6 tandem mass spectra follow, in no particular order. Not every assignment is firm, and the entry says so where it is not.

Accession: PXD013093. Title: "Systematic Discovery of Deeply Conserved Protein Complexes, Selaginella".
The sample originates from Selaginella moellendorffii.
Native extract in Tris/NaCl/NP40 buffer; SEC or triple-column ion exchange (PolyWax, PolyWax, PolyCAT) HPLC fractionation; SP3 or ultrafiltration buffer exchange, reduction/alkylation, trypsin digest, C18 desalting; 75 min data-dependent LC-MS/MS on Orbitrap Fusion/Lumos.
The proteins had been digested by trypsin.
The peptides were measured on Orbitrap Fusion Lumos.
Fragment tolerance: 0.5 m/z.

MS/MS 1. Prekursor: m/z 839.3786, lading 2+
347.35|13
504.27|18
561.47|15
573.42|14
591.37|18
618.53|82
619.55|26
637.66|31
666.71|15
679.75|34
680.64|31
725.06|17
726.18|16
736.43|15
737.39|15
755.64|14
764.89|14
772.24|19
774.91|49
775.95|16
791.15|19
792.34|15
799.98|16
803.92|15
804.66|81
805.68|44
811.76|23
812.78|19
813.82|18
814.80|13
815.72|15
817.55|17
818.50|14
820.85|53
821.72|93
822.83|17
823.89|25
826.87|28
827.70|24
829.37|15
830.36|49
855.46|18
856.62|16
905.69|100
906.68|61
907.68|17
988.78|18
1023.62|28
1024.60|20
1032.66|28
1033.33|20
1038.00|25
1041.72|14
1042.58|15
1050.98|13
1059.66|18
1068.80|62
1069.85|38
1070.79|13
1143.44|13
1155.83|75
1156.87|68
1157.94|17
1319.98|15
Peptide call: ENDYSYTWGDVTVK at M+1
Conf.: 0.99
Not ruled out: none in contention
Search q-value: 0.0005
Peak labels:
347.35|13 [y(3)]
504.27|18 [unknown]
561.47|15 [y(5)]
573.42|14 [unknown]
591.37|18 [b(5)-H2O]
618.53|82 [y(6)]
619.55|26 [y(6) M+1]
637.66|31 [unknown]
666.71|15 [unknown]
679.75|34 [unknown]
680.64|31 [unknown]
725.06|17 [unknown]
726.18|16 [unknown]
736.43|15 [unknown]
737.39|15 [unknown]
755.64|14 [unknown]
764.89|14 [unknown]
772.24|19 [unknown]
774.91|49 [unknown]
775.95|16 [unknown]
791.15|19 [unknown]
792.34|15 [unknown]
799.98|16 [unknown]
803.92|15 [unknown]
804.66|81 [y(7)]
805.68|44 [y(7) M+1]
811.76|23 [unknown]
812.78|19 [unknown]
813.82|18 [unknown]
814.80|13 [unknown]
815.72|15 [unknown]
817.55|17 [unknown]
818.50|14 [unknown]
820.85|53 [unknown]
821.72|93 [unknown]
822.83|17 [unknown]
823.89|25 [unknown]
826.87|28 [unknown]
827.70|24 [unknown]
829.37|15 [unknown]
830.36|49 [prec-H2O²⁺]
855.46|18 [b(7)-H2O]
856.62|16 [unknown]
905.69|100 [y(8)]
906.68|61 [y(8) M+1]
907.68|17 [unknown]
988.78|18 [unknown]
1023.62|28 [unknown]
1024.60|20 [unknown]
1032.66|28 [unknown]
1033.33|20 [unknown]
1038.00|25 [unknown]
1041.72|14 [unknown]
1042.58|15 [b(8)-NH3]
1050.98|13 [unknown]
1059.66|18 [b(8)]
1068.80|62 [y(9)]
1069.85|38 [y(9) M+1]
1070.79|13 [unknown]
1143.44|13 [unknown]
1155.83|75 [y(10)]
1156.87|68 [y(10) M+1]
1157.94|17 [unknown]
1319.98|15 [unknown]

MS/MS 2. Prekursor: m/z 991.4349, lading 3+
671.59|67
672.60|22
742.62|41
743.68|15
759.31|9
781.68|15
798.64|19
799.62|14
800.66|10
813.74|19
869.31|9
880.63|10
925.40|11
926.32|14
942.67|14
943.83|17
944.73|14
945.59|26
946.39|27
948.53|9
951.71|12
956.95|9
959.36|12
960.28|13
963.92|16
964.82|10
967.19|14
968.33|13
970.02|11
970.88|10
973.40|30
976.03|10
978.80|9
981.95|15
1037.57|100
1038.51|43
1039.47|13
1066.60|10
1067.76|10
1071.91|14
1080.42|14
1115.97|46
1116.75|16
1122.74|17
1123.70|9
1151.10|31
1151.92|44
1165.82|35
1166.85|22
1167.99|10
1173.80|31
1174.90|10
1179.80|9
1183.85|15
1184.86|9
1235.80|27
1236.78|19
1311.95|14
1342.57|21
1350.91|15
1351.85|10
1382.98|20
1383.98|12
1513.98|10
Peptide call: ENDTYQEELLDYEEEEEAAPDAVAAK at M+1
Conf.: 0.45
Not ruled out: EN[Deamidated]DTYQEELLDYEEEEEAAPDAVAAK - 0.40
Peak labels (best match):
671.59|67 [y(7)]
672.60|22 [y(7) M+1]
742.62|41 [y(8)]
743.68|15 [y(8) M+1]
759.31|9 [unknown]
781.68|15 [unknown]
798.64|19 [unknown]
799.62|14 [unknown]
800.66|10 [unknown]
813.74|19 [y(9)]
869.31|9 [y(16)²⁺]
880.63|10 [b(7)]
925.40|11 [unknown]
926.32|14 [unknown]
942.67|14 [y(10)]
943.83|17 [unknown]
944.73|14 [unknown]
945.59|26 [unknown]
946.39|27 [unknown]
948.53|9 [unknown]
951.71|12 [unknown]
956.95|9 [unknown]
959.36|12 [unknown]
960.28|13 [unknown]
963.92|16 [unknown]
964.82|10 [unknown]
967.19|14 [unknown]
968.33|13 [unknown]
970.02|11 [unknown]
970.88|10 [unknown]
973.40|30 [unknown]
976.03|10 [unknown]
978.80|9 [unknown]
981.95|15 [unknown]
1037.57|100 [unknown]
1038.51|43 [unknown]
1039.47|13 [unknown]
1066.60|10 [unknown]
1067.76|10 [unknown]
1071.91|14 [unknown]
1080.42|14 [b(17)²⁺]
1115.97|46 [unknown]
1116.75|16 [unknown]
1122.74|17 [b(9)]
1123.70|9 [b(9) M+1]
1151.10|31 [b(19)²⁺]
1151.92|44 [unknown]
1165.82|35 [unknown]
1166.85|22 [unknown]
1167.99|10 [unknown]
1173.80|31 [unknown]
1174.90|10 [unknown]
1179.80|9 [unknown]
1183.85|15 [unknown]
1184.86|9 [unknown]
1235.80|27 [b(10)]
1236.78|19 [b(10) M+1]
1311.95|14 [unknown]
1342.57|21 [unknown]
1350.91|15 [unknown]
1351.85|10 [unknown]
1382.98|20 [unknown]
1383.98|12 [unknown]
1513.98|10 [unknown]

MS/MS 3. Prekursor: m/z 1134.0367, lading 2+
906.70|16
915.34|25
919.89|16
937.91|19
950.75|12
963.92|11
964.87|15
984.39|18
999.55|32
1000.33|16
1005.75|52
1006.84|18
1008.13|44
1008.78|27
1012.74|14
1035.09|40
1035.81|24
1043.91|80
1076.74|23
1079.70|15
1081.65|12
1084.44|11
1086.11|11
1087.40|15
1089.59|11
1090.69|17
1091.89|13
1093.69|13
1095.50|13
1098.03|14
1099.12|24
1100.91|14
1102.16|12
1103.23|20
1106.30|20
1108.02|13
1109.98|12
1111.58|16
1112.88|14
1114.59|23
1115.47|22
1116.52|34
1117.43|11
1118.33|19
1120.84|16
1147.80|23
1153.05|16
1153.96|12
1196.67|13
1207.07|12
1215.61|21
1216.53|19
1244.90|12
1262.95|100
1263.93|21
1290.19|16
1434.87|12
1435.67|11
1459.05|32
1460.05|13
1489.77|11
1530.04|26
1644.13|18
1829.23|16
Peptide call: GPLENLSDHLADPVANNAWAY
Conf.: 0.99
Not ruled out: none in contention
Precursor mass error: -2.9 ppm
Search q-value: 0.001
Peak labels:
906.70|16 [unknown]
915.34|25 [unknown]
919.89|16 [unknown]
937.91|19 [unknown]
950.75|12 [unknown]
963.92|11 [b(9)]
964.87|15 [unknown]
984.39|18 [unknown]
999.55|32 [unknown]
1000.33|16 [unknown]
1005.75|52 [y(9)]
1006.84|18 [y(9) M+1]
1008.13|44 [b(19)²⁺]
1008.78|27 [unknown]
1012.74|14 [unknown]
1035.09|40 [unknown]
1035.81|24 [unknown]
1043.91|80 [b(20)²⁺]
1076.74|23 [b(10)]
1079.70|15 [unknown]
1081.65|12 [unknown]
1084.44|11 [unknown]
1086.11|11 [unknown]
1087.40|15 [unknown]
1089.59|11 [unknown]
1090.69|17 [unknown]
1091.89|13 [unknown]
1093.69|13 [unknown]
1095.50|13 [unknown]
1098.03|14 [unknown]
1099.12|24 [unknown]
1100.91|14 [unknown]
1102.16|12 [unknown]
1103.23|20 [unknown]
1106.30|20 [unknown]
1108.02|13 [unknown]
1109.98|12 [unknown]
1111.58|16 [unknown]
1112.88|14 [unknown]
1114.59|23 [unknown]
1115.47|22 [unknown]
1116.52|34 [unknown]
1117.43|11 [unknown]
1118.33|19 [unknown]
1120.84|16 [y(10)]
1147.80|23 [b(11)]
1153.05|16 [unknown]
1153.96|12 [unknown]
1196.67|13 [unknown]
1207.07|12 [unknown]
1215.61|21 [unknown]
1216.53|19 [unknown]
1244.90|12 [b(12)-H2O]
1262.95|100 [b(12)]
1263.93|21 [b(12) M+1]
1290.19|16 [unknown]
1434.87|12 [unknown]
1435.67|11 [unknown]
1459.05|32 [b(14)]
1460.05|13 [b(14) M+1]
1489.77|11 [unknown]
1530.04|26 [b(15)]
1644.13|18 [b(16) or y(15)]
1829.23|16 [b(18)]

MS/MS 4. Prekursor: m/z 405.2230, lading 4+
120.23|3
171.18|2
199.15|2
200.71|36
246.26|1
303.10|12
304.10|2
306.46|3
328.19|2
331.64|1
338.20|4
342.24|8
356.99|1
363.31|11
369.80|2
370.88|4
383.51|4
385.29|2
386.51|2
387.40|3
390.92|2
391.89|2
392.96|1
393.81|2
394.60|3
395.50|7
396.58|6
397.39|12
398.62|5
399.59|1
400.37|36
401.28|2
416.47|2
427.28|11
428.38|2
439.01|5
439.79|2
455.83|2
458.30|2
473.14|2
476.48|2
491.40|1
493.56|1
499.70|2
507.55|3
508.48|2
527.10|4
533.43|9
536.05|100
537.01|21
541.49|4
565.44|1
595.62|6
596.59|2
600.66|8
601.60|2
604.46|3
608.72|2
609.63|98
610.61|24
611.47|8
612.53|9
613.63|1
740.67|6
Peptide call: GIHVSAHTPLGFPGAR at M+1
Conf.: 0.99
Not ruled out: none in contention
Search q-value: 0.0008
Peak labels:
120.23|3 [Imm-F]
171.18|2 [unknown]
199.15|2 [unknown]
200.71|36 [y(4)²⁺]
246.26|1 [unknown]
303.10|12 [y(3)]
304.10|2 [unknown]
306.46|3 [unknown]
328.19|2 [unknown]
331.64|1 [unknown]
338.20|4 [unknown]
342.24|8 [unknown]
356.99|1 [unknown]
363.31|11 [unknown]
369.80|2 [unknown]
370.88|4 [unknown]
383.51|4 [unknown]
385.29|2 [unknown]
386.51|2 [unknown]
387.40|3 [unknown]
390.92|2 [unknown]
391.89|2 [unknown]
392.96|1 [unknown]
393.81|2 [unknown]
394.60|3 [unknown]
395.50|7 [unknown]
396.58|6 [unknown]
397.39|12 [unknown]
398.62|5 [unknown]
399.59|1 [unknown]
400.37|36 [y(4)]
401.28|2 [y(4) M+1]
416.47|2 [unknown]
427.28|11 [unknown]
428.38|2 [unknown]
439.01|5 [unknown]
439.79|2 [unknown]
455.83|2 [unknown]
458.30|2 [unknown]
473.14|2 [unknown]
476.48|2 [unknown]
491.40|1 [unknown]
493.56|1 [unknown]
499.70|2 [unknown]
507.55|3 [b(10)²⁺]
508.48|2 [unknown]
527.10|4 [unknown]
533.43|9 [unknown]
536.05|100 [b(11)²⁺]
537.01|21 [unknown]
541.49|4 [unknown]
565.44|1 [unknown]
595.62|6 [unknown]
596.59|2 [unknown]
600.66|8 [unknown]
601.60|2 [unknown]
604.46|3 [y(6)]
608.72|2 [unknown]
609.63|98 [b(12)²⁺]
610.61|24 [unknown]
611.47|8 [unknown]
612.53|9 [unknown]
613.63|1 [unknown]
740.67|6 [unknown]

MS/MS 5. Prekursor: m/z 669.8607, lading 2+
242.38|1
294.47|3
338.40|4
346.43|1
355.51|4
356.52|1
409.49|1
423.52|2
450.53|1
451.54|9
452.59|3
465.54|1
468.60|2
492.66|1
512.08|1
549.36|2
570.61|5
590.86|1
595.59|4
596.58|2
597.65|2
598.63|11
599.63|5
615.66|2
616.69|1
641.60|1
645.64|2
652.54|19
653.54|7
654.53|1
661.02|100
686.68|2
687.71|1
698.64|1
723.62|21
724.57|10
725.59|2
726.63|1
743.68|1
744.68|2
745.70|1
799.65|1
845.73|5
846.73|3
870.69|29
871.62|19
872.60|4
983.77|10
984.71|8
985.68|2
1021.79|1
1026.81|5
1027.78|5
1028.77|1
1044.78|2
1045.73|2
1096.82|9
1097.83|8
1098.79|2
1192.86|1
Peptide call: QLLLFAGGEDFK at M+1
Conf.: 0.99
Not ruled out: none in contention
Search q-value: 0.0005
Peak labels:
242.38|1 [unknown]
294.47|3 [y(2)]
338.40|4 [b(3)-NH3]
346.43|1 [unknown]
355.51|4 [b(3)]
356.52|1 [b(3) M+1]
409.49|1 [y(3)]
423.52|2 [unknown]
450.53|1 [unknown]
451.54|9 [b(4)-NH3]
452.59|3 [b(4)-NH3 M+1]
465.54|1 [unknown]
468.60|2 [b(4)]
492.66|1 [unknown]
512.08|1 [unknown]
549.36|2 [unknown]
570.61|5 [unknown]
590.86|1 [unknown]
595.59|4 [y(5)]
596.58|2 [y(5) M+1]
597.65|2 [unknown]
598.63|11 [b(5)-NH3]
599.63|5 [b(5)-NH3 M+1]
615.66|2 [b(5)]
616.69|1 [b(5) M+1]
641.60|1 [unknown]
645.64|2 [unknown]
652.54|19 [y(6)]
653.54|7 [y(6) M+1]
654.53|1 [unknown]
661.02|100 [unknown]
686.68|2 [b(6)]
687.71|1 [b(6) M+1]
698.64|1 [unknown]
723.62|21 [y(7)]
724.57|10 [y(7) M+1]
725.59|2 [unknown]
726.63|1 [unknown]
743.68|1 [b(7)]
744.68|2 [unknown]
745.70|1 [unknown]
799.65|1 [unknown]
845.73|5 [unknown]
846.73|3 [unknown]
870.69|29 [y(8)]
871.62|19 [y(8) M+1]
872.60|4 [unknown]
983.77|10 [y(9)]
984.71|8 [y(9) M+1]
985.68|2 [unknown]
1021.79|1 [unknown]
1026.81|5 [b(10)-H2O]
1027.78|5 [unknown]
1028.77|1 [unknown]
1044.78|2 [b(10)]
1045.73|2 [unknown]
1096.82|9 [y(10)]
1097.83|8 [unknown]
1098.79|2 [unknown]
1192.86|1 [unknown]

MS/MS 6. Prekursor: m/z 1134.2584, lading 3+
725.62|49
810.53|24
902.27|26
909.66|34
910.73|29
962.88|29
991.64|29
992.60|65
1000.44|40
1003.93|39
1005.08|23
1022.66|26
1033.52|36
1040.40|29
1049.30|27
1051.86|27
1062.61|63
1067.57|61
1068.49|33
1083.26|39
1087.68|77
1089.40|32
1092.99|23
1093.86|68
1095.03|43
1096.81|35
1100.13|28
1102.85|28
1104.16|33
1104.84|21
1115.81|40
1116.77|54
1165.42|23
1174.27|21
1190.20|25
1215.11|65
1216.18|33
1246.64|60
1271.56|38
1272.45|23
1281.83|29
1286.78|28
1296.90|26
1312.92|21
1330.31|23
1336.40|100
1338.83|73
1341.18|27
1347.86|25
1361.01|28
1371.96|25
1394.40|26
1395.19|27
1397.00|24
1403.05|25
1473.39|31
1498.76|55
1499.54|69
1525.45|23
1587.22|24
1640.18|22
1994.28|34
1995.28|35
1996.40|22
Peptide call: INPLGMVPALETEEDGLLIDSVAIVEYLEEK at M+1
Conf.: 0.40
Not ruled out: IN[Deamidated]PLGMVPALETEEDGLLIDSVAIVEYLEEK - 0.20
Peak labels (best match):
725.62|49 [b(7)]
810.53|24 [y(6)]
902.27|26 [unknown]
909.66|34 [y(7)]
910.73|29 [unknown]
962.88|29 [unknown]
991.64|29 [unknown]
992.60|65 [unknown]
1000.44|40 [unknown]
1003.93|39 [b(19)²⁺]
1005.08|23 [unknown]
1022.66|26 [y(8)]
1033.52|36 [unknown]
1040.40|29 [unknown]
1049.30|27 [unknown]
1051.86|27 [unknown]
1062.61|63 [unknown]
1067.57|61 [unknown]
1068.49|33 [unknown]
1083.26|39 [unknown]
1087.68|77 [unknown]
1089.40|32 [unknown]
1092.99|23 [unknown]
1093.86|68 [y(9)]
1095.03|43 [y(9) M+1]
1096.81|35 [unknown]
1100.13|28 [unknown]
1102.85|28 [unknown]
1104.16|33 [unknown]
1104.84|21 [b(21)²⁺]
1115.81|40 [unknown]
1116.77|54 [unknown]
1165.42|23 [unknown]
1174.27|21 [unknown]
1190.20|25 [unknown]
1215.11|65 [unknown]
1216.18|33 [unknown]
1246.64|60 [b(24)²⁺]
1271.56|38 [unknown]
1272.45|23 [unknown]
1281.83|29 [unknown]
1286.78|28 [b(25)-H2O²⁺]
1296.90|26 [unknown]
1312.92|21 [unknown]
1330.31|23 [unknown]
1336.40|100 [unknown]
1338.83|73 [unknown]
1341.18|27 [unknown]
1347.86|25 [b(13)-H2O]
1361.01|28 [unknown]
1371.96|25 [unknown]
1394.40|26 [unknown]
1395.19|27 [unknown]
1397.00|24 [unknown]
1403.05|25 [unknown]
1473.39|31 [unknown]
1498.76|55 [b(28)²⁺]
1499.54|69 [unknown]
1525.45|23 [unknown]
1587.22|24 [y(29)²⁺]
1640.18|22 [unknown]
1994.28|34 [unknown]
1995.28|35 [unknown]
1996.40|22 [unknown]